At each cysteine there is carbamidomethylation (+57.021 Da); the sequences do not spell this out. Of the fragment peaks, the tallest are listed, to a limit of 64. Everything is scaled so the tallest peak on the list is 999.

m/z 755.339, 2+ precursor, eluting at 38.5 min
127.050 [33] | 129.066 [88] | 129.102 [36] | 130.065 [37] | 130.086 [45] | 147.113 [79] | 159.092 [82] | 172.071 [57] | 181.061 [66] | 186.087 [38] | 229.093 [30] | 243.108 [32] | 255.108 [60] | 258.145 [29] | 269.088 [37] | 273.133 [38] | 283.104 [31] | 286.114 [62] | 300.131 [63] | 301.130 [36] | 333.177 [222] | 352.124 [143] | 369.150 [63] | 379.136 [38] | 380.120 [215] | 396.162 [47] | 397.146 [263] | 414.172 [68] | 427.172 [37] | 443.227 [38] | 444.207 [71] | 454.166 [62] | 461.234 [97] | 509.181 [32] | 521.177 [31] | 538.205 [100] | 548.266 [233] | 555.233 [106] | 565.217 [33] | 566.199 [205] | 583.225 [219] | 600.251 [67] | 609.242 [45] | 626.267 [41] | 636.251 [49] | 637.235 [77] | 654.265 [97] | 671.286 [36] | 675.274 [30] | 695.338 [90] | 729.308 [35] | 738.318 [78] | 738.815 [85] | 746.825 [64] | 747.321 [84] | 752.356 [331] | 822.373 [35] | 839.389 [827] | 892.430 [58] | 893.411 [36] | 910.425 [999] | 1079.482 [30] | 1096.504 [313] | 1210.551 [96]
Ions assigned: {"b(2)": 129.066, "y(1)-H2O": 129.102, "y(1)-NH3": 130.086, "y(1)": 147.113, "imm. W": 159.092, "internal GN": 172.071, "b(3)": 186.087, "internal NN": 229.093, "internal AGN": 243.108, "y(2)-H2O": 258.145, "internal NW-CO": 273.133, "b(4)-NH3": 283.104, "internal GNN": 286.114, "b(4)": 300.131, "internal NW": 301.130, "y(3)": 333.177, "b(5)-H2O": 396.162, "b(5)-NH3": 397.146, "b(5)": 414.172, "y(4)-H2O": 443.227, "y(4)-NH3": 444.207, "y(4)": 461.234, "y(5)": 548.266, "b(6)-NH3": 583.225, "b(6)": 600.251, "b(7)-NH3": 654.265, "b(7)": 671.286, "y(6)": 695.338, "precursor-NH3++": 746.825, "precursor-NH3++ iso1": 747.321, "y(7)": 752.356, "y(8)": 839.389, "y(9)": 910.425, "y(10)-NH3": 1079.482, "y(10)": 1096.504, "y(11)": 1210.551}
Assignment: GAGNNWASGFSQGEK, probability 99%
Formula: C64H92N20O23
Calculated mass: 1508.6644 Da
Explained intensity: 73%

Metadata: Organism: Homo sapiens. For these spectra the fragmentation method was HCD.